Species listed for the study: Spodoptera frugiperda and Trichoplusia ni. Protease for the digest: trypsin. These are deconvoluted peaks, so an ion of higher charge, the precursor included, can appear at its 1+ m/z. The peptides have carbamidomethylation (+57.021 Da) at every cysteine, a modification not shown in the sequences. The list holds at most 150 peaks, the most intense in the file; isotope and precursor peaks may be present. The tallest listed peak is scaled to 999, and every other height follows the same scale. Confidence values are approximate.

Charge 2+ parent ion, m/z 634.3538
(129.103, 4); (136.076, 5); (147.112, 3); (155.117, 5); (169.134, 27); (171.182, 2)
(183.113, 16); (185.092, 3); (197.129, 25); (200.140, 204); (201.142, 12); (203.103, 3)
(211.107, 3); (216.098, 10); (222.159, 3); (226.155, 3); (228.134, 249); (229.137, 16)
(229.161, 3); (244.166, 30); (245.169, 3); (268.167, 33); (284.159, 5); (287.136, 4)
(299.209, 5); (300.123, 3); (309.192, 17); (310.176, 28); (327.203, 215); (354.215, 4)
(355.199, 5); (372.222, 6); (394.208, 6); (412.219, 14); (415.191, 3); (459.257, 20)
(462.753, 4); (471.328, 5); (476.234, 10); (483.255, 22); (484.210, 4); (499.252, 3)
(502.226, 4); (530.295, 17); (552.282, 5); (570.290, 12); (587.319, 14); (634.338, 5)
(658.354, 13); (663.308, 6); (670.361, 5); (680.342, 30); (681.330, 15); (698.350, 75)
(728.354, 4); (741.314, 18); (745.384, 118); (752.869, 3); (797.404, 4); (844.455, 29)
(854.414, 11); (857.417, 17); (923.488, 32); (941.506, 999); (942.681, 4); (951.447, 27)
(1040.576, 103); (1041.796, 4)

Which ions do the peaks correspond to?
mz,ion
147.112,y1+
244.166,y2+
372.222,y3+
459.257,y4+
530.295,y5+
658.354,y6+
745.384,y7+
844.455,y8+
941.506,y9+
1040.576,y10+
228.134,b2+
327.203,b3+
129.103,y1-H2O+
226.155,y2-H2O+
354.215,y3-H2O+
355.199,y3-NH3+
728.354,y7-NH3+
923.488,y9-H2O+
211.107,b2-NH3+
309.192,b3-H2O+
310.176,b3-NH3+
200.140,a2+
299.209,a3+
169.134,int(VP-CO)
197.129,int(VP)
216.098,int(SQ)
284.159,int(PVS)
287.136,int(SQA)
412.219,int(PVSQ)
483.255,int(PVSQA)
570.290,int(PVSQAS)
201.142,a2+ iso1
229.137,b2+ iso1
245.169,y2+ iso1

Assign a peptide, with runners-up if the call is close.
NLVPVSQASQPK [high, 99%]

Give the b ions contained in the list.
b2 and b3.

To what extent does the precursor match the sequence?
Calculated m/z 634.3539 implies an error of -0.1 ppm.